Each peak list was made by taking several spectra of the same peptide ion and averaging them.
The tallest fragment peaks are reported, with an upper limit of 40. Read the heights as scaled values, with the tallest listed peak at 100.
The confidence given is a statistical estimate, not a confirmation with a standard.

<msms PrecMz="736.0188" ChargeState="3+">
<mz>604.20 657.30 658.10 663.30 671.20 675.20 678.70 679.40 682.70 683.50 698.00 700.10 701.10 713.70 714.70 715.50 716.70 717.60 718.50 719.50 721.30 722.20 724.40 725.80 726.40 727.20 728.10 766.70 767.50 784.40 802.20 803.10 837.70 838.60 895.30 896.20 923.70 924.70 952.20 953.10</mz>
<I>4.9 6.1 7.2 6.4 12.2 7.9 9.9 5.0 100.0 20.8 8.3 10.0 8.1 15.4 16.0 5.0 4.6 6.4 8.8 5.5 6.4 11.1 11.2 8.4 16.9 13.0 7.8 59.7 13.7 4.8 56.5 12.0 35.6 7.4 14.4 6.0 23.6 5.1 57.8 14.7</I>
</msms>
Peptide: DGMGGDAAAPGAAGTQAELPHRR
Assignment confidence: 90%
Chemical formula: C89H144N32O32S
Monoisotopic mass: 2205.0345 Da
Explained intensity: 57%
Organism: Rattus norvegicus
Residues the ladder does not order: G2-M3, A9-P10, G11-R23
Fragment assignments:
- b7, 604.20
- b8-H2O, 657.30
- b8, 675.20
- y13++, 682.70
- y22+++, 698.00
- y15++, 766.70
- y16++, 802.20
- y17++, 837.70
- y18++, 895.30
- y19++, 923.70
- y20++, 952.20

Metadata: Source species: Rattus norvegicus. Fragmentation type: CID. Fragment tolerance: 0.5 m/z.